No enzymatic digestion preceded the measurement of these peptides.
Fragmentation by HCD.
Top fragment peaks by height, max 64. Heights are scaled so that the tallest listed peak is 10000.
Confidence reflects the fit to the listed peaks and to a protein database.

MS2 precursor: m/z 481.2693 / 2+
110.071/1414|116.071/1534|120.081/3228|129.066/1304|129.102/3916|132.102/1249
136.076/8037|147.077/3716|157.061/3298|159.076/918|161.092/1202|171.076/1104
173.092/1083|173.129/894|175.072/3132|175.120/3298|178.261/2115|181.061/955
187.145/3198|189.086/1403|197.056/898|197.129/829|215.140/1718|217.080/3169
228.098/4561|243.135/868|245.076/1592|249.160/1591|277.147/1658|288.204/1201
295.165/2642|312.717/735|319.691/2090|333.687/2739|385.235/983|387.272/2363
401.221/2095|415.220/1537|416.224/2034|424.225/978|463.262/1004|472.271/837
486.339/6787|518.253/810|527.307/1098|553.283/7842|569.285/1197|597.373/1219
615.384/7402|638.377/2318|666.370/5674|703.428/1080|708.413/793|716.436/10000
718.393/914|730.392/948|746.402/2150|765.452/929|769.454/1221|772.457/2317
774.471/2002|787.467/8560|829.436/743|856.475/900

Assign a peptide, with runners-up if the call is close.
SSATEVVLR - confident, 99%

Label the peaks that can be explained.
147.08 [a2], 157.06 [b2-H2O], 175.07 [b2], 175.12 [y1], 228.10 [b3-H2O], 288.20 [y2], 385.24 [y7-H2O^2], 387.27 [y3], 472.27 [precursor-H2O^2], 486.34 [y4], 597.37 [y5-H2O], 615.38 [y5], 716.44 [y6], 769.45 [y7-H2O], 787.47 [y7]

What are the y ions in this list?
y1, y2, y3, y4, y5, y6 and y7.